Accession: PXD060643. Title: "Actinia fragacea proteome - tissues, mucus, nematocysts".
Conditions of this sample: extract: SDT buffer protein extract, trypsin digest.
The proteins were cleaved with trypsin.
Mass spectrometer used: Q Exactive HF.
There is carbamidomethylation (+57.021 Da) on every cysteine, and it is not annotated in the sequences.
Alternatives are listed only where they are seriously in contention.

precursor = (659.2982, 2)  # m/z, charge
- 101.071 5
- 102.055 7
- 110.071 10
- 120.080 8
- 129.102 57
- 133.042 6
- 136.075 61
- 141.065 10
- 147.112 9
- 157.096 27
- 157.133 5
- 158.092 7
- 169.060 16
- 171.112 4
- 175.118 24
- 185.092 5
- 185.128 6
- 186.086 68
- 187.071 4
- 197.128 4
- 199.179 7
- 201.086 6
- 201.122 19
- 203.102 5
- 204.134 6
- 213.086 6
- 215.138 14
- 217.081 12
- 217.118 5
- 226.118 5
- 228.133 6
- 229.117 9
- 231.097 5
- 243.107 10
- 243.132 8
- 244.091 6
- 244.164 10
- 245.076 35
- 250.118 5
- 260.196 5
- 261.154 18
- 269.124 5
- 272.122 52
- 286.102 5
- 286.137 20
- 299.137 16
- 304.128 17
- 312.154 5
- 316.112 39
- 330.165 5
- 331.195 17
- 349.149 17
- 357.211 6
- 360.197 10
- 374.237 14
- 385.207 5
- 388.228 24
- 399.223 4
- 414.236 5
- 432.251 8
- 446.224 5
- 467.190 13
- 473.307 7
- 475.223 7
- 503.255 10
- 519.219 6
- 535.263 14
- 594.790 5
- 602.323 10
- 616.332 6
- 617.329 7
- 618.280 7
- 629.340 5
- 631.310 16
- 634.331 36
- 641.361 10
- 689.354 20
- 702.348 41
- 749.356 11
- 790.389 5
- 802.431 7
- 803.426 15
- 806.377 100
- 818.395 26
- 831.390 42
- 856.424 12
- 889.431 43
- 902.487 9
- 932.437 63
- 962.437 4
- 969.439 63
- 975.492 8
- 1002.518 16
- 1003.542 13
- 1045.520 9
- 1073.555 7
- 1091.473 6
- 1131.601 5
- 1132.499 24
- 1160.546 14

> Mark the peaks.
175.118 is y1 +R; 535.263 is y4 +CTV; 634.331 is y5 +V; 749.356 is y6 +D; 806.377 is y7 +G; 969.439 is y8 +Y; 1132.499 is y9 +Y; 186.086 is b2 +AN; 349.149 is b3 +Y; 169.060 is b2-NH3; 158.092 is a2; 272.122 is internal GDV; 133.042 is imm. C(cam); 136.075 is imm. Y

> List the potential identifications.
ANYYGDVCTVR (confident, 99%)

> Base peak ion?
The ion observed at m/z 806.377 is y7. It represents the last 7 residues (GDVCTVR), charge 1+.

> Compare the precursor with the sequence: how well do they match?
By calculation the m/z is 659.2982, which means an error of -0.1 ppm.

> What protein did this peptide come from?
Sushi, von Willebrand factor type A, EGF and pentraxin domain-containing protein 1-like (LOC116304347, A0A6P8IUS3, Actinia tenebrosa), residues 302 to 312.